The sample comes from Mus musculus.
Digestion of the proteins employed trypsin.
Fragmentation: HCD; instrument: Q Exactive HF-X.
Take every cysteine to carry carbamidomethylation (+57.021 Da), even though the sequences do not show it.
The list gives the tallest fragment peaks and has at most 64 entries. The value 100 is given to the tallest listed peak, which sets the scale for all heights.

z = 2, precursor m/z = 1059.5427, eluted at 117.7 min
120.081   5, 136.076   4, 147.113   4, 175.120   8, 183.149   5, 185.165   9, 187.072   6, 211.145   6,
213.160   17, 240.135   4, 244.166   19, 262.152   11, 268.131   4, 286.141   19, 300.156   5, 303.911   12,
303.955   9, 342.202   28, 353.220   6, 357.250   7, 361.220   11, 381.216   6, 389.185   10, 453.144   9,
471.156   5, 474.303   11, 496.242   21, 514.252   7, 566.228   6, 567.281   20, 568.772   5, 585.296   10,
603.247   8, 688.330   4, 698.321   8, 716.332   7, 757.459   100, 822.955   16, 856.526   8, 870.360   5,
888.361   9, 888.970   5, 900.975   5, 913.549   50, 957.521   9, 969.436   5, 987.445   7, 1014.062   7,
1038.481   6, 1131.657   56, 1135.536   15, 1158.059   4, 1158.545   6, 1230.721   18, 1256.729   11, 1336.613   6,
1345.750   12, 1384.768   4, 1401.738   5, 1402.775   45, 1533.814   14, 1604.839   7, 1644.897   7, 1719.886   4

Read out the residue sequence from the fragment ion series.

The precursor ion (m/z 1059.5427, charge 2+) has a neutral mass of 2117.071 Da.

y ions, from the C-terminus, starting at water plus a proton (19.018):
y1 175.120: +156.102 = R
y2 262.152: +87.032 = S
y3 361.220: +99.068 = V
y4 474.303: +113.083 = L/I
y(n) 757.459: +283.156 = unidentified residues
y(n) 856.526: +99.067 = V
y(n) 913.549: +57.023 = G
y(n) 1131.657: +218.108 = a gap that could be A + F
y(n) 1230.721: +99.064 = V
y(n) 1345.750: +115.029 = D
y(n) 1402.775: +57.025 = G
y(n) 1533.814: +131.039 = M
y(n) 1604.839: +71.025 = A
y(n) 1719.886: +115.047 = D
Step from the last y ion to MH+: 398.19 = unidentified residues

The b ladder begins at 1.007 (a proton) and is read from the N-terminus:
b(n) 187.072: +186.065 = a gap that could be W, or A + D, or E + G
b(n) 286.141: +99.069 = V
b(n) 514.252: +228.111 = a gap that could be D + L/I, or E + V, or M + P
b(n) 716.332: +202.080 = a gap that could be A + M, or T + T
b(n) 987.445: +271.113 = a gap that could be D + R

From b 286.141, y 1719.886 and the neutral mass: 113.06 = L/I

Reading, N- to C-terminus: <gap 186.065>VLDAMGDV<gap 218.108>GV<gap 283.156>LVSR (unresolved stretches are given as masses). Each L may be isoleucine.

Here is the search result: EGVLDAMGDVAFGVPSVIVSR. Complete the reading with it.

EG accounts for the 186.065 gap (calc. 186.064).
AF accounts for the 218.108 gap (calc. 218.106).
PSV accounts for the 283.156 gap (calc. 283.153).
Total: 2117.083 Da calculated, 2117.071 Da from the precursor.

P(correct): 90%
Peak labels: 120.08 is imm(F), 175.12 is y1, 185.17 is int(VL-CO), 187.07 is b2, 213.16 is int(VL), 262.15 is y2, 268.13 is b3-H2O, 286.14 is b3, 300.16 is int(LDA), 361.22 is y3, 381.22 is b4-H2O, 474.30 is y4, 496.24 is b5-H2O, 514.25 is b5, 567.28 is b6-H2O, 698.32 is b7-H2O, 716.33 is b7, 757.46 is y7, 856.53 is y8, 870.36 is b9-H2O, 913.55 is y9, 957.52 is y19-H2O 2+, 969.44 is b10-H2O, 987.45 is b10, 1131.66 is y11, 1230.72 is y12, 1345.75 is y13, 1384.77 is y14-H2O, 1402.78 is y14, 1533.81 is y15, 1604.84 is y16, 1719.89 is y17